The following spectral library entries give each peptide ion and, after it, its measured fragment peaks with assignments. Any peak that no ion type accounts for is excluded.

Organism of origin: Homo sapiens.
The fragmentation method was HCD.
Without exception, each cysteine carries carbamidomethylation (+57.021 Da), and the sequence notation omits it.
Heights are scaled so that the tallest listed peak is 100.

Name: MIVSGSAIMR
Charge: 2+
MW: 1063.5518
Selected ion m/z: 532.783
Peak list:
159.113 (2) int(VS-CO)
175.119 (6) y1
185.165 (2) int(IV-CO)
187.107 (3) int(VS)
213.160 (1) int(IV)
217.137 (100) a2
245.132 (33) b2
289.133 (2) y2-NH3
303.130 (2) int(SGSA)
306.159 (2) y2
344.201 (3) b3
419.242 (3) y3
490.280 (3) y4
577.314 (4) y5
634.333 (21) y6
703.353 (2) y7-H2O
721.365 (57) y7
802.422 (4) y8-H2O
820.434 (61) y8
933.523 (2) y9
$$$$
Certainty: 0.99

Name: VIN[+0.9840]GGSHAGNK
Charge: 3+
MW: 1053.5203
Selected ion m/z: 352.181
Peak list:
110.071 (15) immonium H
127.050 (6) int(GS-H2O)
129.102 (52) y1-H2O
130.086 (19) y1-NH3
145.061 (18) int(GS)
147.113 (23) y1
173.056 (23) int(N[+0.9840]G)
185.165 (100) a2
201.123 (11) int(IN[+0.9840]-CO)
209.103 (10) int(HA)
213.160 (11) b2
225.098 (7) int(SH)
229.118 (9) int(IN[+0.9840])
230.077 (8) int(N[+0.9840]GG)
244.129 (5) y2-NH3
261.156 (8) y2
263.640 (15) y5++
307.156 (7) y6++
318.177 (20) y3
335.667 (14) y7++
339.141 (9) int(GGSH)
355.171 (7) y8-H2O++
364.177 (47) y8++
380.167 (6) int(HAGN)
389.214 (42) y4
412.686 (9) y9-H2O++
421.691 (31) y9++
526.273 (22) y5
613.305 (11) y6
670.327 (15) y7
710.323 (6) y8-NH3
727.348 (31) y8
824.363 (7) y9-H2O
825.346 (6) y9-NH3
842.374 (40) y9
$$$$
Certainty: 0.99